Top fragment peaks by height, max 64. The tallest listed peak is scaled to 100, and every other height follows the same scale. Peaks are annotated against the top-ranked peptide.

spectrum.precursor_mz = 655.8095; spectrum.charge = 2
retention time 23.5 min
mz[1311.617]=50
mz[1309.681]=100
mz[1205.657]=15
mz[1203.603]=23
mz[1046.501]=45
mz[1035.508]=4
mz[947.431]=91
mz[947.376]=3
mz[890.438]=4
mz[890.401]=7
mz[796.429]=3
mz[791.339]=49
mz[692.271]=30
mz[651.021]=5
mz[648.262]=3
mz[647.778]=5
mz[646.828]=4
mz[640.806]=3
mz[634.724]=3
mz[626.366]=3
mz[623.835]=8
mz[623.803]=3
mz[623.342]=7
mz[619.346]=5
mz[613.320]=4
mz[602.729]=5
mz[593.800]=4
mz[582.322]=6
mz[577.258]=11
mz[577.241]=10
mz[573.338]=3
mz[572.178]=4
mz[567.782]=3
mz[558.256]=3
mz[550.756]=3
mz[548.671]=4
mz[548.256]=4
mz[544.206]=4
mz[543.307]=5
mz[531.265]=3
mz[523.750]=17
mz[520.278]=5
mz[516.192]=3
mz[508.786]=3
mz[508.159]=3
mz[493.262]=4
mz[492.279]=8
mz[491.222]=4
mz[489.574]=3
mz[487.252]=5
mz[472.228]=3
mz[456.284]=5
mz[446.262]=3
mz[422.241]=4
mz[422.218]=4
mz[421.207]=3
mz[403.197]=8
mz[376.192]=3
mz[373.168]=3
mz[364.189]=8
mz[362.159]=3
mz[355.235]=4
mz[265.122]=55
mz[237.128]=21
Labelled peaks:
  577.241 y5
  692.271 y6 +D
  791.339 y7 +V
  890.401 y8 +V
  947.431 y9 +G
  1046.501 y10 +V
  523.750 y10 2+
  265.122 b2 +TY
  364.189 b3 +V
  421.207 b4 +G
  520.278 b5 +V
  619.346 b6 +V
  373.168 y3-H2O
  403.197 b4-H2O
  237.128 a2
  492.279 a5
  355.235 internal VGVV
Proposed sequence: TYVGVVDGEDEK - 0.99
PTMs: none
Chemical formula: C56H87N13O23
Cleavages seen: 6 of 11
Protein match: Villin-1 (VIL1, Q3SZP7)
Location: 206-217
Measured neutral mass: 1309.604 Da
Residues the ladder does not order: T1-Y2, G8-K12

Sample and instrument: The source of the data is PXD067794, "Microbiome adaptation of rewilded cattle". The sample was sourced from Bos taurus. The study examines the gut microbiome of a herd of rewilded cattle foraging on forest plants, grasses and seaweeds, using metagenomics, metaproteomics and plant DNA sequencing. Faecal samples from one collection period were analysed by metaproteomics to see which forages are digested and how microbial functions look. The sample: material: feces; setting: rewilded free-ranging herd, forest and coastal foraging; extract: microbial cell protein, in-gel tryptic digest. The peptides result from digestion with trypsin. Instrument = timsTOF Pro.